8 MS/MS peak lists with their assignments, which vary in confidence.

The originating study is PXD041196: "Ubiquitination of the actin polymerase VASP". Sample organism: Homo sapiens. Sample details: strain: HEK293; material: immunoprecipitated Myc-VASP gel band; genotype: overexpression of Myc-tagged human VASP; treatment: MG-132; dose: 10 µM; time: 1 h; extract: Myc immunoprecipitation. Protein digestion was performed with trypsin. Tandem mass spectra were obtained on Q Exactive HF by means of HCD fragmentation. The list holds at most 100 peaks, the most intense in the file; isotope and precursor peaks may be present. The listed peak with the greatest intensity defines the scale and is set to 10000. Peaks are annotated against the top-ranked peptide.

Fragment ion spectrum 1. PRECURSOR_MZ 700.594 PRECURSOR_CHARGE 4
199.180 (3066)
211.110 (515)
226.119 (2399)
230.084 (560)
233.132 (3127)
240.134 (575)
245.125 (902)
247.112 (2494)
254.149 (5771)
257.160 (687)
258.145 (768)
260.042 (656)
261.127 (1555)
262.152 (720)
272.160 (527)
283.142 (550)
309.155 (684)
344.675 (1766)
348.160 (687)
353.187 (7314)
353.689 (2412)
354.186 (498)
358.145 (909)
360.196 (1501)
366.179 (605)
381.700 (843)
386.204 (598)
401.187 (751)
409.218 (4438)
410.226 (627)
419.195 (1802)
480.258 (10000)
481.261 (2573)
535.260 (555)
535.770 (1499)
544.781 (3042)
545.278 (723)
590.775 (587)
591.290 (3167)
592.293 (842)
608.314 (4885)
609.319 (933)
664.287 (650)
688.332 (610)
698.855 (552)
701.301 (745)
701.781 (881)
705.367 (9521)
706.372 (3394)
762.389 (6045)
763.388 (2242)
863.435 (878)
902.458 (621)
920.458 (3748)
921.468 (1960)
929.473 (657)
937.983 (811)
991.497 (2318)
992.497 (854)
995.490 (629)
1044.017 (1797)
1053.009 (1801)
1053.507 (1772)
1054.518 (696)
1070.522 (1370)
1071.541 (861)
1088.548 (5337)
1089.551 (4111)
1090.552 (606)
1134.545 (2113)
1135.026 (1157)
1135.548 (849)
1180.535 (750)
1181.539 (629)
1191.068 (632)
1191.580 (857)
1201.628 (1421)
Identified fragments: [(262.152, "y_2+"), (409.218, "y_3+"), (480.258, "y_4+"), (608.314, "y_5+"), (705.367, "y_6+"), (353.187, "y_6++"), (762.389, "y_7+"), (381.700, "y_7++"), (863.435, "y_8+"), (920.458, "y_9+"), (991.497, "y_10+"), (1088.548, "y_11+"), (544.781, "y_11++"), (1201.628, "y_12+"), (937.983, "y_17++"), (995.490, "y_18++"), (1053.009, "y_19++"), (1134.545, "y_20++"), (272.160, "b_3+"), (419.195, "b_4+"), (245.125, "y_2-NH3+"), (591.290, "y_5-NH3+"), (688.332, "y_6-NH3+"), (344.675, "y_6-NH3++"), (535.770, "y_11-H2O++"), (929.473, "y_17-NH3++"), (1044.017, "y_19-H2O++"), (254.149, "b_3-H2O+"), (401.187, "b_4-H2O+"), (226.119, "internal PQ"), (233.132, "internal M(ox)L-CO"), (247.112, "internal VM(ox)"), (261.127, "internal M(ox)L"), (283.142, "internal GPQ"), (348.160, "internal TVM(ox)"), (360.196, "internal VM(ox)L"), (353.689, "y_6++ isotope"), (481.261, "y_4+ isotope"), (545.278, "y_11++ isotope"), (592.293, "y_5-NH3+ isotope"), (609.319, "y_5+ isotope"), (706.372, "y_6+ isotope"), (763.388, "y_7+ isotope"), (921.468, "y_9+ isotope"), (992.497, "y_10+ isotope"), (1053.507, "y_19++ isotope"), (1089.551, "y_11+ isotope"), (1090.552, "y_11+ 2nd isotope")]
Possible identities:
- ATVM(ox)LYDDGNKRW(diox)LPAGTGPQAFSR	fair

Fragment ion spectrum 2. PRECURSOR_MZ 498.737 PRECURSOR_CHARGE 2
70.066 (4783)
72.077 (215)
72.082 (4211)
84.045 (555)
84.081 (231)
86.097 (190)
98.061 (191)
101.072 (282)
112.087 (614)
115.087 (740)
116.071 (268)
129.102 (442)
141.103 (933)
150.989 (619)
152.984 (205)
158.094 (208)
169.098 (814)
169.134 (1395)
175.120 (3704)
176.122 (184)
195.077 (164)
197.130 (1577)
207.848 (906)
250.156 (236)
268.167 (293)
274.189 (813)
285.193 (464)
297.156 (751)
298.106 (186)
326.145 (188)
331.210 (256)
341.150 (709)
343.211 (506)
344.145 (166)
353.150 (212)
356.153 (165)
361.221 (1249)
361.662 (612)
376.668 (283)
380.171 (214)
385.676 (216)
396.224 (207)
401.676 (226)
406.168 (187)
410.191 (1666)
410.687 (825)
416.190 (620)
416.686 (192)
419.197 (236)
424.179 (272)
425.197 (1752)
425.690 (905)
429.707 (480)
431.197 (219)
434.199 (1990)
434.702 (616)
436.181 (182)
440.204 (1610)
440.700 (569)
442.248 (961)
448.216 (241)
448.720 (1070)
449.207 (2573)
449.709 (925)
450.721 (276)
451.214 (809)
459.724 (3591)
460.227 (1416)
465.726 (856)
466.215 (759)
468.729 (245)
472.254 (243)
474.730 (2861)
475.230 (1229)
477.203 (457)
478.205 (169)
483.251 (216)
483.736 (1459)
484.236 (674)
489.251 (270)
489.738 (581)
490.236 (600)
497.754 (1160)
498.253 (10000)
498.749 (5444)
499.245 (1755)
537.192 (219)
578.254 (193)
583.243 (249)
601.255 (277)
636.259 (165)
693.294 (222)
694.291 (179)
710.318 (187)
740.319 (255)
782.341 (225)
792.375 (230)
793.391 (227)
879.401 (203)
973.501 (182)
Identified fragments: [(175.120, "y_1+"), (274.189, "y_2+"), (361.221, "y_3+"), (601.255, "y_5+"), (449.207, "y_8++"), (197.130, "b_2+"), (268.167, "b_3+"), (396.224, "b_4+"), (636.259, "b_6+"), (158.094, "y_1-NH3+"), (343.211, "y_3-H2O+"), (583.243, "y_5-H2O+"), (356.153, "y_6-H2O++"), (782.341, "y_7-H2O+"), (879.401, "y_8-H2O+"), (440.204, "y_8-H2O++"), (250.156, "b_3-H2O+"), (169.134, "a_2+"), (489.738, "parent-H2O++"), (297.156, "internal PAQ"), (537.192, "internal PAQSE(al)"), (70.066, "imm P"), (72.082, "imm V"), (84.045, "imm Q-NH3"), (101.072, "imm Q"), (112.087, "imm R-NH3"), (176.122, "y_1+ isotope"), (449.709, "y_8++ isotope"), (490.236, "parent-H2O++ isotope")]
Possible identities:
- VPAQSESVR with an aluminium ion in place of three protons (+23.958 Da) (unlocalised)	good
Species: Homo sapiens

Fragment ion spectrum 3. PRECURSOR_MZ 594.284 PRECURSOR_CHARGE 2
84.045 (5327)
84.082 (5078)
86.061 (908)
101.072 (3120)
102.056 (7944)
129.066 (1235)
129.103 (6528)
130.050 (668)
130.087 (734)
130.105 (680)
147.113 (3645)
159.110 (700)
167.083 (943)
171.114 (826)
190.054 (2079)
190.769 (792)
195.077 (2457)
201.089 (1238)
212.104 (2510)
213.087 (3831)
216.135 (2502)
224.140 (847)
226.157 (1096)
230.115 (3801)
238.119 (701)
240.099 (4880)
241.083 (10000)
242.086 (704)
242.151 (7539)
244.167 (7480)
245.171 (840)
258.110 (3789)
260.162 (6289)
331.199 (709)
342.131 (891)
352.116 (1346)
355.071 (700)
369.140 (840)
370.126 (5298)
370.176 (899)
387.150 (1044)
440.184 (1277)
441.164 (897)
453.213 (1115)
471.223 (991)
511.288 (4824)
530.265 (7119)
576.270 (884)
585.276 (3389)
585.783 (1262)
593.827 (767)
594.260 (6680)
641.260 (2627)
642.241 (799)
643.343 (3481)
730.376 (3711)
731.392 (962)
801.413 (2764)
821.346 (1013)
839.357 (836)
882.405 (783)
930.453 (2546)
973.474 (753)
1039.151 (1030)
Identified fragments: [(147.113, "y_1+"), (260.162, "y_2+"), (331.199, "y_3+"), (643.343, "y_7+"), (730.376, "y_8+"), (801.413, "y_9+"), (930.453, "y_10+"), (258.110, "b_2+"), (387.150, "b_3+"), (129.103, "y_1-H2O+"), (130.087, "y_1-NH3+"), (242.151, "y_2-H2O+"), (511.288, "y_5-H2O+"), (240.099, "b_2-H2O+"), (241.083, "b_2-NH3+"), (369.140, "b_3-H2O+"), (370.126, "b_3-NH3+"), (440.184, "b_4-H2O+"), (441.164, "b_4-NH3+"), (641.260, "b_7-H2O+"), (642.241, "b_7-NH3+"), (839.357, "b_9-H2O+"), (101.072, "a_1+"), (230.115, "a_2+"), (585.276, "parent-H2O++"), (201.089, "internal EA"), (212.104, "internal GGP"), (84.045, "imm E-H2O"), (84.082, "imm K-NH3"), (102.056, "imm E"), (130.105, "y_1-H2O+ isotope"), (242.086, "b_2-NH3+ isotope"), (585.783, "parent-H2O++ isotope")]
Possible identities:
- QEEASGGPTAP(ox)K	fair

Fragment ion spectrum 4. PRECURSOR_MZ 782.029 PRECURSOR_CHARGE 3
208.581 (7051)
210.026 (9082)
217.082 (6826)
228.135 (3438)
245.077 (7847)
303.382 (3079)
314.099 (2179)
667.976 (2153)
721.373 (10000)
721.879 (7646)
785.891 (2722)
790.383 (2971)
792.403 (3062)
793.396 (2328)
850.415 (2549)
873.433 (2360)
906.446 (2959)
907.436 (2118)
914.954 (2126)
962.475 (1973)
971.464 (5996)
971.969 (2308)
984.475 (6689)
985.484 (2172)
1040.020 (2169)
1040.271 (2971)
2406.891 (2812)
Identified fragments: [(873.433, "y_8+"), (721.373, "y_13++"), (785.891, "y_14++"), (850.415, "y_15++"), (971.464, "y_17++"), (245.077, "b_2+"), (314.099, "b_3-H2O+"), (217.082, "a_2+"), (721.879, "y_13++ isotope"), (971.969, "y_17++ isotope")]
Possible identities:
- DESANQEEP(ox)EARVPAQSESVR	speculative

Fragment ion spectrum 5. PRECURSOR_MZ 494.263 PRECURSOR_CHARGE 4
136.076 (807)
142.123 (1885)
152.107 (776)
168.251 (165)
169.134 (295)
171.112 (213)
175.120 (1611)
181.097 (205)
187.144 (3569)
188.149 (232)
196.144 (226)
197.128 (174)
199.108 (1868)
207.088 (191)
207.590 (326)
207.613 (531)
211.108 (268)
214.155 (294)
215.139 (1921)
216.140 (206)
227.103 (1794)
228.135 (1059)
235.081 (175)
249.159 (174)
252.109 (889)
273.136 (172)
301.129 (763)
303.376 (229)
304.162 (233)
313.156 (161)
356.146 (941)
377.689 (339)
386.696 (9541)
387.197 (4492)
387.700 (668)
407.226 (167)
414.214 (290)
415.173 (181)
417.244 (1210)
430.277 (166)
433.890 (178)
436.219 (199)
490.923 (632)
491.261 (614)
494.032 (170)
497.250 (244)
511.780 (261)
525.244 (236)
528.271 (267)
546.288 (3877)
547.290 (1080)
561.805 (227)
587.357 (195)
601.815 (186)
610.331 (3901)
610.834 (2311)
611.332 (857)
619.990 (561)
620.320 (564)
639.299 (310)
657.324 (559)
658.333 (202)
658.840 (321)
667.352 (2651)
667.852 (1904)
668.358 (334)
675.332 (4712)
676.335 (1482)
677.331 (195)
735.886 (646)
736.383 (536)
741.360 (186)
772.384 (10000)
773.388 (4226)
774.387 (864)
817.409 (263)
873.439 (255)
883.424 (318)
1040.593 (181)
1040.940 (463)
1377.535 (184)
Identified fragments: none made
Possible identities: unknown

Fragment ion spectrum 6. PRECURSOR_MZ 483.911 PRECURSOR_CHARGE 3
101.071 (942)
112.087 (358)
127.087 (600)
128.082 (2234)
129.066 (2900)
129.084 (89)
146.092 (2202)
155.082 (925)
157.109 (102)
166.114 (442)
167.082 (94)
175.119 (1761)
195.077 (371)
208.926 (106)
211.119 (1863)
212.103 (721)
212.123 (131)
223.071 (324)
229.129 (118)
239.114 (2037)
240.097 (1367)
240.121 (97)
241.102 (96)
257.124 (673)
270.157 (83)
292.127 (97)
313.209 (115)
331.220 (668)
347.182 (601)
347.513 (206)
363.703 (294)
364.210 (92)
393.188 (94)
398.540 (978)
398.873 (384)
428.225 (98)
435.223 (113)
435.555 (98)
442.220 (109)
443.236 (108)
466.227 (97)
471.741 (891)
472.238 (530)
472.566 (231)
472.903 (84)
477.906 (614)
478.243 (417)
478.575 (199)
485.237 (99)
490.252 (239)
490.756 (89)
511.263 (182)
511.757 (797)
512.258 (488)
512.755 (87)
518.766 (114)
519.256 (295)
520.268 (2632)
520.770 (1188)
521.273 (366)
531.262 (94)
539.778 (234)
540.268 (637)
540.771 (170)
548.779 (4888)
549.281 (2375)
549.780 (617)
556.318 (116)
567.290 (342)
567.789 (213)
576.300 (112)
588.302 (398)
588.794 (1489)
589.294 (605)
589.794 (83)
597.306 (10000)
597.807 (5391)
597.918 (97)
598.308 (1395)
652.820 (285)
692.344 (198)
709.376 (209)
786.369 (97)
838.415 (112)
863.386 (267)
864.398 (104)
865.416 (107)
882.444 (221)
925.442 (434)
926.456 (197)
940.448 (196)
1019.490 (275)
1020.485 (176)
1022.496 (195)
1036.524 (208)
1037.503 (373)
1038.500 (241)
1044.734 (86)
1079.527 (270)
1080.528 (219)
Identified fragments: [(175.119, "y_1+"), (331.220, "y_2+"), (166.114, "y_2++"), (363.703, "y_5++"), (428.225, "y_6++"), (471.741, "y_7++"), (520.268, "y_8++"), (548.779, "y_9++"), (597.306, "y_10++"), (398.540, "y_10+++"), (257.124, "b_2+"), (157.109, "y_1-H2O+"), (313.209, "y_2-H2O+"), (443.236, "y_3-NH3+"), (556.318, "y_4-NH3+"), (709.376, "y_5-NH3+"), (838.415, "y_6-NH3+"), (925.442, "y_7-NH3+"), (1022.496, "y_8-NH3+"), (511.263, "y_8-H2O++"), (511.757, "y_8-NH3++"), (1079.527, "y_9-NH3+"), (539.778, "y_9-H2O++"), (540.268, "y_9-NH3++"), (588.302, "y_10-H2O++"), (588.794, "y_10-NH3++"), (652.820, "y_11-NH3++"), (239.114, "b_2-H2O+"), (240.097, "b_2-NH3+"), (393.188, "b_4-H2O+"), (101.071, "a_1+"), (229.129, "a_2+"), (477.906, "parent-H2O+++"), (127.087, "internal PG-CO"), (155.082, "internal PG"), (112.087, "imm R-NH3"), (241.102, "b_2-NH3+ isotope"), (398.873, "y_10+++ isotope"), (478.243, "parent-H2O+++ isotope"), (478.575, "parent-H2O+++ 2nd isotope"), (512.258, "y_8-NH3++ isotope"), (512.755, "y_8-NH3++ 2nd isotope"), (520.770, "y_8++ isotope"), (521.273, "y_8++ 2nd isotope"), (540.771, "y_9-NH3++ isotope"), (549.281, "y_9++ isotope"), (549.780, "y_9++ 2nd isotope"), (589.294, "y_10-NH3++ isotope"), (589.794, "y_10-NH3++ 2nd isotope"), (597.807, "y_10++ isotope"), (598.308, "y_10++ 2nd isotope"), (1080.528, "y_9-NH3+ isotope")]
Possible identities:
- QQPGPSEH(ox)IERR	fair

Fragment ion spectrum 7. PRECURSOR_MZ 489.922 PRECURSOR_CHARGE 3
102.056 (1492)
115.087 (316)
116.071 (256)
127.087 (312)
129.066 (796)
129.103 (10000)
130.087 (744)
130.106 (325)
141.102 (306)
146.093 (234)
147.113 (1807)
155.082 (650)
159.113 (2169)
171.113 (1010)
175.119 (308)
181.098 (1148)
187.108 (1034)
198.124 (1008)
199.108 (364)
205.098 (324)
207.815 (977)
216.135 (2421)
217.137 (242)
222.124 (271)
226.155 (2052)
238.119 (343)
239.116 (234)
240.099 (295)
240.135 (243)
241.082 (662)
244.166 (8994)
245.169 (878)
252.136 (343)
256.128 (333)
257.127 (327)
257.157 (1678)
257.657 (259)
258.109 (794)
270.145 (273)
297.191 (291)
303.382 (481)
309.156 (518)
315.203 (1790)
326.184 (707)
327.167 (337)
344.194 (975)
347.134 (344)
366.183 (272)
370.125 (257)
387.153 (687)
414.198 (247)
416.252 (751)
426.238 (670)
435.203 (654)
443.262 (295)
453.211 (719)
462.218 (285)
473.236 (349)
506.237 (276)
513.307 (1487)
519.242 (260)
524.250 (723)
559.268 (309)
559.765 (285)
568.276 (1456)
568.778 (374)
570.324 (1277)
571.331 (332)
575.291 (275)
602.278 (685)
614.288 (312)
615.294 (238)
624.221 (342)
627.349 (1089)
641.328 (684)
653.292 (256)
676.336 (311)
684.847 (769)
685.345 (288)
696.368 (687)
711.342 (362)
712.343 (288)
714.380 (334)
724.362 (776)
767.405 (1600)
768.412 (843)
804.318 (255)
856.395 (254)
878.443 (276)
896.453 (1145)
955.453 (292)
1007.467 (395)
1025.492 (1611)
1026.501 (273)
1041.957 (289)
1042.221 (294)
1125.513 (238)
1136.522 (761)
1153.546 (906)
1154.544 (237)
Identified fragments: [(147.113, "y_1+"), (244.166, "y_2+"), (416.252, "y_4+"), (513.307, "y_5+"), (257.157, "y_5++"), (570.324, "y_6+"), (627.349, "y_7+"), (696.368, "y_8+"), (767.405, "y_9+"), (896.453, "y_10+"), (1025.492, "y_11+"), (641.328, "y_13++"), (684.847, "y_14++"), (187.108, "b_2+"), (315.203, "b_3+"), (443.262, "b_4+"), (955.453, "b_10+"), (1153.546, "b_12+"), (129.103, "y_1-H2O+"), (130.087, "y_1-NH3+"), (226.155, "y_2-H2O+"), (878.443, "y_10-H2O+"), (1007.467, "y_11-H2O+"), (676.336, "y_14-NH3++"), (297.191, "b_3-H2O+"), (426.238, "b_4-NH3+"), (1136.522, "b_12-NH3+"), (568.276, "b_12-H2O++"), (159.113, "a_2+"), (127.087, "internal GP-CO"), (155.082, "internal GP"), (171.113, "internal PT-CO"), (181.098, "internal PT-H2O"), (198.124, "internal SK-H2O"), (199.108, "internal PT"), (216.135, "internal SK"), (238.119, "internal GPT-H2O"), (240.099, "internal QE-H2O"), (252.136, "internal PTA-H2O"), (256.128, "internal GPT"), (258.109, "internal QE"), (270.145, "internal PTA"), (326.184, "internal SKQ-H2O"), (327.167, "internal GPTA"), (344.194, "internal SKQ"), (387.153, "internal QEE"), (473.236, "internal SKQE"), (102.056, "imm E"), (130.106, "y_1-H2O+ isotope"), (217.137, "internal SK isotope"), (245.169, "y_2+ isotope"), (257.657, "y_5++ isotope"), (568.778, "b_12-H2O++ isotope"), (571.331, "y_6+ isotope"), (685.345, "y_14++ isotope"), (768.412, "y_9+ isotope"), (1026.501, "y_11+ isotope"), (1154.544, "b_12+ isotope")]
Possible identities:
- VSKQEEAS(-h2o)GGPTAPK	fair
- VSKQEE(-h2o)ASGGPTAPK	speculative
Same sequence; the site is what is uncertain.
Species: Homo sapiens

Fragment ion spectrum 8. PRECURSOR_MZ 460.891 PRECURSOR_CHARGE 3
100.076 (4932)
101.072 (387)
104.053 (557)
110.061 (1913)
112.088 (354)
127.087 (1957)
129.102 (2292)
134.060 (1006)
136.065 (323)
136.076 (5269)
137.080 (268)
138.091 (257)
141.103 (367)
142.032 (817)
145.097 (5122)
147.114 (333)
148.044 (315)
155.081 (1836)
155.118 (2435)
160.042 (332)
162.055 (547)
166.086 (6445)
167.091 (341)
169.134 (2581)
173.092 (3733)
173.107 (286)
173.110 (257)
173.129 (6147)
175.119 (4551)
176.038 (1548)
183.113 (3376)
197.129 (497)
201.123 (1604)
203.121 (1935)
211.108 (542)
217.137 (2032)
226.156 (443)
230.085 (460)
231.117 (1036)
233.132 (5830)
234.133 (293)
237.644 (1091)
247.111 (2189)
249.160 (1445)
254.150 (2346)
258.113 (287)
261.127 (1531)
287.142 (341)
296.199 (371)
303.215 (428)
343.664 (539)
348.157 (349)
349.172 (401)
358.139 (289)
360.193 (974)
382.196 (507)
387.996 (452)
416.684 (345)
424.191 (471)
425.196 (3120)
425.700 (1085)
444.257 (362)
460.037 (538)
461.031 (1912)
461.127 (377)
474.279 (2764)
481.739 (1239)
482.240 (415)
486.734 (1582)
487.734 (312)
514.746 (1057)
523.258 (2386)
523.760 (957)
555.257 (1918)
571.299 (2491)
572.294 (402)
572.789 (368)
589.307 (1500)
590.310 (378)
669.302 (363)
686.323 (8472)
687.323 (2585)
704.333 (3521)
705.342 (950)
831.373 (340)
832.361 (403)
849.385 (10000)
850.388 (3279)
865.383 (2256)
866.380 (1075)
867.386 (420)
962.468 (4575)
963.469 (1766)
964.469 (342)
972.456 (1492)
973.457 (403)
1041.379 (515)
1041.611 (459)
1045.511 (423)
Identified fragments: none made
Possible identities: no confident match